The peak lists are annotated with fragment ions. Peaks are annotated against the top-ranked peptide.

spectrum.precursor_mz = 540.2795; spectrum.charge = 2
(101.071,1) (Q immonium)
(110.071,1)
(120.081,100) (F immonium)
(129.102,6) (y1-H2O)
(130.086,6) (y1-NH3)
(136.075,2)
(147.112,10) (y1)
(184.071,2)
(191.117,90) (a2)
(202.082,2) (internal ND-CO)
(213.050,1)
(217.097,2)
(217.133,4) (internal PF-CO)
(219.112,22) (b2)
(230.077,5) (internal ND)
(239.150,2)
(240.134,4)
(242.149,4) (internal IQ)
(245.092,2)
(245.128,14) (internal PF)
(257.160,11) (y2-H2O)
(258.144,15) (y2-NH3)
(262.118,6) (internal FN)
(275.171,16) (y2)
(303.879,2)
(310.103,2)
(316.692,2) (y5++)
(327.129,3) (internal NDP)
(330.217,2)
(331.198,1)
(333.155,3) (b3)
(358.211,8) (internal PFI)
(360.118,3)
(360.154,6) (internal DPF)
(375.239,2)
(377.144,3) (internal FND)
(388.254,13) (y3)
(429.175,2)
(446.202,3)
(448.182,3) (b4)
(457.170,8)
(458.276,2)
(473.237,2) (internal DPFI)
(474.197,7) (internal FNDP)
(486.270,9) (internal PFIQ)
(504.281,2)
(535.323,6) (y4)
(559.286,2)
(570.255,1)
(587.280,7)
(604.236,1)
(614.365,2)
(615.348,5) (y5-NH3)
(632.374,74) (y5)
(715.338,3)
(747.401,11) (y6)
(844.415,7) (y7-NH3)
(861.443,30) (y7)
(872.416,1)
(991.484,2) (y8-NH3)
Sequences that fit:
#1 AFNDPFIQK - 99%
Molecular formula: C51H74N12O14
Share of listed intensity explained: 89%
Bonds covered: 7 of 8
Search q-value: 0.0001
Protein: Heat shock protein 105 kDa (HSPH1, Q92598)
Position in protein: 74-82

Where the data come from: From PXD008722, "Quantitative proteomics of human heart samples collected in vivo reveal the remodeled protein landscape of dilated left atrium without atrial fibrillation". The sample was prepared from Homo sapiens. Enzymatic digestion was performed using trypsin. Recorded with HCD fragmentation (instrument: Q Exactive).